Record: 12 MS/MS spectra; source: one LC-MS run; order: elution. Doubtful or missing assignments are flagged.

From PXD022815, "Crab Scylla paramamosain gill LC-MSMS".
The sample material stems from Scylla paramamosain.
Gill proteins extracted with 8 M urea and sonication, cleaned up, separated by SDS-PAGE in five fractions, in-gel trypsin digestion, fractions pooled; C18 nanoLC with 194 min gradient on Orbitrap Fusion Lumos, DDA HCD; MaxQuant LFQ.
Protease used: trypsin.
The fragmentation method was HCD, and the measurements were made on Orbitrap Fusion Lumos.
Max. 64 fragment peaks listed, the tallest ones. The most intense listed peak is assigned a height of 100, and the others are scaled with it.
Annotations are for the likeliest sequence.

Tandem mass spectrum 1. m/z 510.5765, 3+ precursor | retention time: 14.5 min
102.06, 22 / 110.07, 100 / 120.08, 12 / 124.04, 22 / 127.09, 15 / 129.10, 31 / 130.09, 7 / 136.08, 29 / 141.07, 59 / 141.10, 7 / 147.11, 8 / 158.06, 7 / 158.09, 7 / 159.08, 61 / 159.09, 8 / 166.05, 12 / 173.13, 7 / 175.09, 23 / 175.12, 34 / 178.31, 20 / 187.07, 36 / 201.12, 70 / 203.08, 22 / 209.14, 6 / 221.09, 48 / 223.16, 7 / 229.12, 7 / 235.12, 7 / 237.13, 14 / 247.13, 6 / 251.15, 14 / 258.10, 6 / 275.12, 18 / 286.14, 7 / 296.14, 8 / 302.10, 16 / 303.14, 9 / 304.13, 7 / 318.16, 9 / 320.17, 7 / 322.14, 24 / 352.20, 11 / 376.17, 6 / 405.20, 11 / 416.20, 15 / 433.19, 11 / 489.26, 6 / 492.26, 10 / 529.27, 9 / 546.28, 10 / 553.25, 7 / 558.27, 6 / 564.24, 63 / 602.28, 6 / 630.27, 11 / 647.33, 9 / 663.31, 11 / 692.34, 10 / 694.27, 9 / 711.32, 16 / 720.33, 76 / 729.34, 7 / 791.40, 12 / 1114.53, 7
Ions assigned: {"Imm-E": 102.06, "Imm-Y": 136.08, "y1-NH3": 158.09, "a2": 175.09, "y1": 175.12, "b2": 203.08, "b3": 304.13, "y4": 529.27, "y5": 692.34}
Peptide call: MATIYEQYQPER selected as M+1
Estimated probability: 55%
Other candidates: none

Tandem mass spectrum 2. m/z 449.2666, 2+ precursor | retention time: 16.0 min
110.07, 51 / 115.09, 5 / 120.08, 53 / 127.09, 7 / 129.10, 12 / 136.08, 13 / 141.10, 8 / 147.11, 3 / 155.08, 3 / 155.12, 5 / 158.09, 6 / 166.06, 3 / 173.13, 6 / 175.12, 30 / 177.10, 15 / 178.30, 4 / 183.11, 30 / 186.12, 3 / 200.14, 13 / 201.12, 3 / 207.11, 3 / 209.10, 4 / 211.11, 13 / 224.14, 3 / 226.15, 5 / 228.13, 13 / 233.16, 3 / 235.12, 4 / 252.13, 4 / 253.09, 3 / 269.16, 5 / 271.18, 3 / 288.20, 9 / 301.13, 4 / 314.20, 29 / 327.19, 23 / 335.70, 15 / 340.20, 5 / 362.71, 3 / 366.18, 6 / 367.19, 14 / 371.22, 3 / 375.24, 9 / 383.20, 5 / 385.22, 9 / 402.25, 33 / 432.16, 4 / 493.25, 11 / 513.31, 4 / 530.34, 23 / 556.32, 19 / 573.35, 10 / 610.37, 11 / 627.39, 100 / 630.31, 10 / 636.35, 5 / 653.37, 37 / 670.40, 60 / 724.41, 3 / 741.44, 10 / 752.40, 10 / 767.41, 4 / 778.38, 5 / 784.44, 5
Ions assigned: {"y1-NH3": 158.09, "y1": 175.12, "a2": 200.14, "b2-NH3": 211.11, "b2": 228.13, "y2-NH3": 271.18, "y2": 288.20, "y5-NH3++": 327.19, "y5++": 335.70, "int. NPK[Carbamyl]": 383.20, "y3-NH3": 385.22, "y3": 402.25, "y4-NH3": 556.32, "y4": 573.35, "y5-NH3": 653.37, "y5": 670.40, "y6-NH3": 767.41, "y6": 784.44}
Peptide call: INPK[Carbamyl]NLR
Estimated probability: 85%
Other candidates: none
PTMs: carbamylation on K4 | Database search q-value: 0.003 | Species: Scylla paramamosain

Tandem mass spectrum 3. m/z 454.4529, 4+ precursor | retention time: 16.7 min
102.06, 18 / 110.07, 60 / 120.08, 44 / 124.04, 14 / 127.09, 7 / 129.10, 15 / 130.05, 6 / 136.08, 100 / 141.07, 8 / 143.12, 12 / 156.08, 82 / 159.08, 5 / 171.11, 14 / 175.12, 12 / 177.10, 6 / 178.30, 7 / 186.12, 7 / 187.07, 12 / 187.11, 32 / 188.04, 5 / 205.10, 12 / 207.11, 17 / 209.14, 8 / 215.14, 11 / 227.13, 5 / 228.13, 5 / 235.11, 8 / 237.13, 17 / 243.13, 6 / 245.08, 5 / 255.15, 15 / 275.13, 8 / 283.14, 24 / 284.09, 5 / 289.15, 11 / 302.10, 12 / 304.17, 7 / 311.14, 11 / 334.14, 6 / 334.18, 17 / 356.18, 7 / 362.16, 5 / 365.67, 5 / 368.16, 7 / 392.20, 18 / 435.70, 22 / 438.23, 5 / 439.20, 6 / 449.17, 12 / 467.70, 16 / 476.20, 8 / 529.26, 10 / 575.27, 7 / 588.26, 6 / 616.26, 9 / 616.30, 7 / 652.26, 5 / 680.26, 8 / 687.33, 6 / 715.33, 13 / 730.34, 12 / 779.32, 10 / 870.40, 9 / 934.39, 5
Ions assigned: {"Imm-E": 102.06, "Imm-H": 110.07, "Imm-F": 120.08, "Imm-Y": 136.08, "a2": 143.12, "y1": 156.08, "int. GE-CO": 159.08, "b2": 171.11, "int. FG-CO": 177.10, "int. GE": 187.07, "int. FG": 205.10, "int. AY-CO": 207.11, "int. AY": 235.11, "y2-H2O": 237.13, "int. ED": 245.08, "y2": 255.15, "int. HH": 275.13, "int. YF-CO": 283.14, "int. GED-H2O": 284.09, "int. GED": 302.10, "int. YF": 311.14, "int. FGE": 334.14, "b3": 334.18, "int. SHH": 362.16, "y6++": 365.67, "int. YFG": 368.16, "y3": 392.20, "y8-CH4SO++": 435.70, "y7++": 439.20, "int. FGED": 449.17, "y8++": 467.70, "int. NSHH": 476.20, "y4": 529.26, "y5": 616.30, "y6": 730.34, "y8-CH4SO": 870.40, "y8": 934.39}
Peptide call: VAYFGEDVGM[Oxidation]NSHHVH
Estimated probability: 99%
Other candidates: none
PTMs: oxidation on M10 | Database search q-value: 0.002 | Species: Scylla paramamosain | Cleavage: one end was not made by the enzyme

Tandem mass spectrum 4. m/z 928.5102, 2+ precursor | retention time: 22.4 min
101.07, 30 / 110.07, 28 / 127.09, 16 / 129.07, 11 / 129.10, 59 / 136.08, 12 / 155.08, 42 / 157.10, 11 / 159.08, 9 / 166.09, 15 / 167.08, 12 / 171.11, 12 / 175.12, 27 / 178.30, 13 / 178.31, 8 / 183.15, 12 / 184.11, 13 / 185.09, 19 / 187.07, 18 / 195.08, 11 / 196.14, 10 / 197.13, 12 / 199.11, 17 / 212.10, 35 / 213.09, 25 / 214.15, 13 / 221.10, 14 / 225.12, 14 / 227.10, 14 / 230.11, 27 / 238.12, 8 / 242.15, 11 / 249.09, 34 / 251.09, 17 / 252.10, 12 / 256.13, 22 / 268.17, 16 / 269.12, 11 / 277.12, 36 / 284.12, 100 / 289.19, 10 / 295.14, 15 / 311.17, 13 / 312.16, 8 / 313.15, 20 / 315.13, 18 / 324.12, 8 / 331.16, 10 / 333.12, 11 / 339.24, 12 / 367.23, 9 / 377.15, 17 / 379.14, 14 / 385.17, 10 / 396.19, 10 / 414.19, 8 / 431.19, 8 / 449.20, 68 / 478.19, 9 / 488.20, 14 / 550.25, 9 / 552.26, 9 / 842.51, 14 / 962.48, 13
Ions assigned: {"a1": 101.07, "y1-H2O": 129.10, "a2": 214.15, "b2-NH3": 225.12, "b2": 242.15, "y3": 289.19, "b3-H2O": 311.17, "b3-NH3": 312.16, "y10": 962.48}
Peptide call: QLSAKPIGVPTSSDSVAAK
Estimated probability: 45%
Other candidates: none

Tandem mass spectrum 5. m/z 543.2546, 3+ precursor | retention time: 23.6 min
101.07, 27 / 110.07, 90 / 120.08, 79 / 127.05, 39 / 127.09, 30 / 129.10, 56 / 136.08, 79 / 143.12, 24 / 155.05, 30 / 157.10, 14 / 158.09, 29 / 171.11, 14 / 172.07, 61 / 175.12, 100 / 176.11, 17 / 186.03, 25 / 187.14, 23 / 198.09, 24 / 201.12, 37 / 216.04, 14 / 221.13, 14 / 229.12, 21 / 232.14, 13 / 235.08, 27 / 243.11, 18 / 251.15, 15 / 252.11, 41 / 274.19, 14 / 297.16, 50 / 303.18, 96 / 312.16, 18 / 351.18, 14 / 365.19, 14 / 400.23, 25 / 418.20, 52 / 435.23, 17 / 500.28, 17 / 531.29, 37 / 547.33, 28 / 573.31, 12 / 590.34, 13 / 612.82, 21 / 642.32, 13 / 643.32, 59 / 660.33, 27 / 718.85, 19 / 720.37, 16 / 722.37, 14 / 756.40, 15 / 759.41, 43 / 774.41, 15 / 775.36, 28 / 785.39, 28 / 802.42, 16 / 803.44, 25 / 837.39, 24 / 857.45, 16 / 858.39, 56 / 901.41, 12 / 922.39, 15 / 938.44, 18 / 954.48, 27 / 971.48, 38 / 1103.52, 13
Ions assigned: {"Imm-H": 110.07, "b2-NH3": 155.05, "y1-NH3": 158.09, "b2": 172.07, "y1": 175.12, "y2": 232.14, "b3": 243.11, "y3": 303.18, "int. VNH": 351.18, "int. NHL": 365.19, "y4": 418.20, "y5": 531.29, "y6-H2O": 642.32, "y6": 660.33, "y7": 775.36, "y8-CH4SO": 858.39, "y8": 922.39, "y9-CH4SO": 971.48}
Peptide call: GNAVNHLM[Oxidation]DELDAGR
Estimated probability: 99%
Other candidates: none
PTMs: oxidation on M8 | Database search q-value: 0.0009 | Cleavage: one end was not made by the enzyme

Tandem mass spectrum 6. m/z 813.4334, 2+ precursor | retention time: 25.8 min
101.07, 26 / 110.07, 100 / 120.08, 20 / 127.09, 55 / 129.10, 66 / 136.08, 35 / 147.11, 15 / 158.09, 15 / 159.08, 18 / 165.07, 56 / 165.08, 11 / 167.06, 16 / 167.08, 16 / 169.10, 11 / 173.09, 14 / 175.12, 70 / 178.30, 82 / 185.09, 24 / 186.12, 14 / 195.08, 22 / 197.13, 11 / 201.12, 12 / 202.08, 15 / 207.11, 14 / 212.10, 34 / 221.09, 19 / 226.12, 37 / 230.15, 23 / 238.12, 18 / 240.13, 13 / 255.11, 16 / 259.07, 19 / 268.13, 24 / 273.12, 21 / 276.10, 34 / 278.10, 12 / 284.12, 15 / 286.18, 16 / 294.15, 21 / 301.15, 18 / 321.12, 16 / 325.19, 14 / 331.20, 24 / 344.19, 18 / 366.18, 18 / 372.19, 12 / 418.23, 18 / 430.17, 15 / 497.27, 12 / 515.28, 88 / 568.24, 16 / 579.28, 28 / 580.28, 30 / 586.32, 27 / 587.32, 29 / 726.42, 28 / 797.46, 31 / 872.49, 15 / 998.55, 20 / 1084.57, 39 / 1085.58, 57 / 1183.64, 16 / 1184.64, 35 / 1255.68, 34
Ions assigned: {"Imm-Q": 101.07, "y1-NH3": 158.09, "b2": 159.08, "y1": 175.12, "b3-H2O": 255.11, "b3": 273.12, "a4": 344.19, "b4": 372.19, "y6": 726.42, "y7": 797.46, "y10": 1084.57, "y11": 1183.64}
Peptide call: ASNVAVSAEAPQVQVR
Estimated probability: 99%
Other candidates: none
PTMs: none | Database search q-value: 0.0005 | Species: Scylla paramamosain | Cleavage: one end was not made by the enzyme

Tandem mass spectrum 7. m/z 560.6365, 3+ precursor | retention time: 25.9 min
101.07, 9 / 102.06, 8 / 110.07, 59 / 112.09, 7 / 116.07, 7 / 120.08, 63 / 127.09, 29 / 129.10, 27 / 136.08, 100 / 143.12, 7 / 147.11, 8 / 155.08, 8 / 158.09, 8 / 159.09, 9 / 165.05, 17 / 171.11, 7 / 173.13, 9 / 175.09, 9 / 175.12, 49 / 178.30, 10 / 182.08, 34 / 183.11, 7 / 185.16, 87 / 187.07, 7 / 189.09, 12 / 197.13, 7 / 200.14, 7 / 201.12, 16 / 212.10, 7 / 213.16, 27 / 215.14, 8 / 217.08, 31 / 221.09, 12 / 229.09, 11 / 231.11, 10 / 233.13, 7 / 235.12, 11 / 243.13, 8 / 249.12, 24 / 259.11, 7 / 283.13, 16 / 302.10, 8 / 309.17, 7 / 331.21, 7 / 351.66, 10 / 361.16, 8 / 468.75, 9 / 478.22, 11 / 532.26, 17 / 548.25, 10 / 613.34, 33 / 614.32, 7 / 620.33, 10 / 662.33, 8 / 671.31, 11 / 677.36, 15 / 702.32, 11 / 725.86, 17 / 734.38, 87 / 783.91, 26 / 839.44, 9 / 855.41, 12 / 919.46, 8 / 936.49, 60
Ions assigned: {"Imm-Q": 101.07, "Imm-R-NH3": 112.09, "Imm-F": 120.08, "y1-NH3": 158.09, "y1": 175.12, "a2": 185.16, "b2": 213.16, "y8++": 468.75, "int. NNFR": 532.26, "y5": 614.32, "y10++": 620.33, "y11++": 677.36, "y12-NH3++": 725.86, "y12++": 734.38, "y13++": 783.91, "y7": 839.44, "y8-NH3": 919.46, "y8": 936.49}
Peptide call: IVNNFRPPQPLNN[Deamidated]R
Estimated probability: 50%
Other candidates: IVNNFRPPQ[Deamidated]PLNNR [45%]
Species: Scylla paramamosain

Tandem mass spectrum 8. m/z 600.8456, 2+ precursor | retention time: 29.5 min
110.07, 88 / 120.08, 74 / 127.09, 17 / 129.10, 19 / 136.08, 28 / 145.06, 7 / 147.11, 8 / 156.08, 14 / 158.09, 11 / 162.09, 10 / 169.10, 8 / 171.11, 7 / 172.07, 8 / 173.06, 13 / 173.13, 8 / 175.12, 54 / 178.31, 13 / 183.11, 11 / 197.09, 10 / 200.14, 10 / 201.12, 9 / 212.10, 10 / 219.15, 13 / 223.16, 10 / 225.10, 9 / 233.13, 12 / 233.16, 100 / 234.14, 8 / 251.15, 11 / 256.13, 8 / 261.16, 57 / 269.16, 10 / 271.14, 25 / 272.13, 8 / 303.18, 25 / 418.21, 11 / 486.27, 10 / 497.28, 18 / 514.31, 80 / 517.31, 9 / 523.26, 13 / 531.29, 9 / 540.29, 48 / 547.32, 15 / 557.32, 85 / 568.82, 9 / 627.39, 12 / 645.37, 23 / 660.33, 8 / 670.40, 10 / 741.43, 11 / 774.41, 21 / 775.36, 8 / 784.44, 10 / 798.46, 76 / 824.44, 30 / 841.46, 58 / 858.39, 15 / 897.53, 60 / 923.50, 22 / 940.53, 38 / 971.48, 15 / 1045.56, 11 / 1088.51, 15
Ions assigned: none made
Peptide call: unidentified

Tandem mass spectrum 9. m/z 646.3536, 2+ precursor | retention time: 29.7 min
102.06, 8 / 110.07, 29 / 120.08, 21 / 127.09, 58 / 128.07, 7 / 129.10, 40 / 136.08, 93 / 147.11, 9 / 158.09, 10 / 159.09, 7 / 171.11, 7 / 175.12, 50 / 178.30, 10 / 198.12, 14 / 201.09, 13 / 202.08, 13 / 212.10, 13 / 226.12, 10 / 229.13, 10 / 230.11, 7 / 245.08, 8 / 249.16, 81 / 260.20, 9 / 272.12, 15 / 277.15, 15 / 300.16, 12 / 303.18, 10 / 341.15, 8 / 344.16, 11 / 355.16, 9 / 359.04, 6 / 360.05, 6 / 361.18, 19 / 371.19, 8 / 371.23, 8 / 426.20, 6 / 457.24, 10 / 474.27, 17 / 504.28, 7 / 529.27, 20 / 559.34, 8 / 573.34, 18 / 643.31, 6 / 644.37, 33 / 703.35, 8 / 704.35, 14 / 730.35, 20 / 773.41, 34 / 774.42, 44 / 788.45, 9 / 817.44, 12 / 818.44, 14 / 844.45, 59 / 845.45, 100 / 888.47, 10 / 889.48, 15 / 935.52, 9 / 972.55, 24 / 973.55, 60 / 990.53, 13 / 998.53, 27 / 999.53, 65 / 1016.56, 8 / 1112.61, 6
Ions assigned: {"Imm-E": 102.06, "Imm-Y": 136.08, "y1-NH3": 158.09, "y1": 175.12, "a2": 249.16, "int. AEA": 272.12, "b2": 277.15, "int. EAV": 300.16, "y3-NH3": 344.16, "y3": 361.18, "int. AEAV": 371.19, "y4-NH3": 457.24, "y4": 474.27, "y5": 573.34, "y6": 644.37, "y7": 773.41, "b7": 818.44, "y8": 844.45, "y9-NH3": 998.53}
Peptide call: YIK[Carbamyl]AEAVIGER
Estimated probability: 85%
Other candidates: none
PTMs: carbamylation on K3 | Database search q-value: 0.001

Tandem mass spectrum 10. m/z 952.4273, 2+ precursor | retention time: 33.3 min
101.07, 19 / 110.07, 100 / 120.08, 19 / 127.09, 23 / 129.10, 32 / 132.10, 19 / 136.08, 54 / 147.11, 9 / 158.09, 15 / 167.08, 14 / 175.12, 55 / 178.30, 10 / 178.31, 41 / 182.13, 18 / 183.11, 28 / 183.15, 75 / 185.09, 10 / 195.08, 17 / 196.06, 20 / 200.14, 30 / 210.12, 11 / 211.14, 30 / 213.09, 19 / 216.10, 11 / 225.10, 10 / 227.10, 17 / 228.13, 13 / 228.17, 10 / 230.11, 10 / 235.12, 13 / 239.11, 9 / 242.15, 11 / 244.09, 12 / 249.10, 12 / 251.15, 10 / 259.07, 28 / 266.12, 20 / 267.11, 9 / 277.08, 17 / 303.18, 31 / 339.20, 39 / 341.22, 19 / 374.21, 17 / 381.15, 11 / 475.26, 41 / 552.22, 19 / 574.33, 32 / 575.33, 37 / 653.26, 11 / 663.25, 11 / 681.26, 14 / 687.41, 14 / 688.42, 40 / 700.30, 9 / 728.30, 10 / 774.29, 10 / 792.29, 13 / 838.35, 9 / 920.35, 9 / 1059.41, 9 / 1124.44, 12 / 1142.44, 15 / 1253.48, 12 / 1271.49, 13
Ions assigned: {"Imm-Q": 101.07, "Imm-H": 110.07, "y1": 132.10, "Imm-Y": 136.08, "b2-CH4SO": 213.09, "b2-H2O": 259.07, "b2": 277.08, "y3-H2O": 341.22, "b6-CH4SO": 728.30, "b6-H2O": 774.29, "b6": 792.29, "b7": 920.35, "b10-CH4SO": 1142.44, "b11-CH4SO": 1271.49}
Peptide call: EM[Oxidation]YSQHQDGNEPIQVL
Estimated probability: 55%
Other candidates: none

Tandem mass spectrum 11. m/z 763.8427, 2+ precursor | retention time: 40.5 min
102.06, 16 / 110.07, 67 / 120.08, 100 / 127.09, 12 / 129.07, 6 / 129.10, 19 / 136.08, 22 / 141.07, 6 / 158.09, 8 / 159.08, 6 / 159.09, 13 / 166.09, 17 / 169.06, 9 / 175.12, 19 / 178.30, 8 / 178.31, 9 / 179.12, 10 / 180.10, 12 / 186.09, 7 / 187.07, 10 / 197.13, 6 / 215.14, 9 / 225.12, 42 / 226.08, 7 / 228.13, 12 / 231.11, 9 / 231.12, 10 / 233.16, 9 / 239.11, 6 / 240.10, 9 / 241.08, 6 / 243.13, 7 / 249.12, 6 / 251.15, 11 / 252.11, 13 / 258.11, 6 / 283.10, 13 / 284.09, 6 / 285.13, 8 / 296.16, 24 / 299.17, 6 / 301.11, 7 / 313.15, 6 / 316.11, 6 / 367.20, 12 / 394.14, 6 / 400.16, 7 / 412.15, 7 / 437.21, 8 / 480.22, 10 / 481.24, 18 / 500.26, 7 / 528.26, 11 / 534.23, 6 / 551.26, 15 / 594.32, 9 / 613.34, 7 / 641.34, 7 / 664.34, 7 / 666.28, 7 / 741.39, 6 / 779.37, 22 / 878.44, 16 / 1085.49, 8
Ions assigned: {"Imm-E": 102.06, "Imm-H": 110.07, "Imm-F": 120.08, "y1": 166.09, "y2": 313.15, "int. EEG": 316.11, "int. DFH": 400.16, "a4": 500.26, "b4": 528.26, "a5": 613.34, "b5": 641.34, "b9": 1085.49}
Peptide call: KDFHLEEGEEFF
Estimated probability: 80%
Other candidates: none

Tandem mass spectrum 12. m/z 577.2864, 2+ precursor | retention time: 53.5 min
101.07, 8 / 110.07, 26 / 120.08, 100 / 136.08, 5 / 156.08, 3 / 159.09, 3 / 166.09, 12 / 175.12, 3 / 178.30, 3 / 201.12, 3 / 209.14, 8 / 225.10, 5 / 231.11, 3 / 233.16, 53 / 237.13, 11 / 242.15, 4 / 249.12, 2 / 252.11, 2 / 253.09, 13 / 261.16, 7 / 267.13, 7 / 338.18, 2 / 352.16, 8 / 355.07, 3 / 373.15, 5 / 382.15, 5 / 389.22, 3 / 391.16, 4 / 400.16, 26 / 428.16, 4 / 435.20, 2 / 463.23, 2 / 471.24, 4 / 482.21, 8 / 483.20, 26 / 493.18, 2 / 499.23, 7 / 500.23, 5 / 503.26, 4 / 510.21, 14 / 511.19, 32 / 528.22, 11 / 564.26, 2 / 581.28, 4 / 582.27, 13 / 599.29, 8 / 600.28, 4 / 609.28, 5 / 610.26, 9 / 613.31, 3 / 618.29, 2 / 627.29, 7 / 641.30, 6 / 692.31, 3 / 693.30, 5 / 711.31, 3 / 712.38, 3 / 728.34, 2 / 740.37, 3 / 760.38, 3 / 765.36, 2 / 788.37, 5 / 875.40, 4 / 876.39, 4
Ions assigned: {"Imm-Q": 101.07, "Imm-H": 110.07, "Imm-F": 120.08, "y1": 166.09, "int. VT": 201.12, "int. HV-CO": 209.14, "int. DH-CO": 225.10, "a2": 233.16, "int. HV": 237.13, "int. LQ": 242.15, "y2-H2O": 249.12, "int. DH": 253.09, "b2": 261.16, "y2": 267.13, "int. HVT": 338.18, "int. DHV": 352.16, "b3": 389.22, "int. QFD": 391.16, "int. FDH": 400.16, "int. FDHV": 499.23, "y4": 503.26, "int. QFDH": 528.22, "y5-H2O": 600.28, "y5": 618.29, "a6": 760.38, "y6": 765.36, "b6": 788.37, "y7-H2O": 875.40, "y7-NH3": 876.39}
Peptide call: FLQFDHVTF
Estimated probability: 95%
Other candidates: none
PTMs: none | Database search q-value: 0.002 | Species: Scylla paramamosain | Cleavage: one end was not made by the enzyme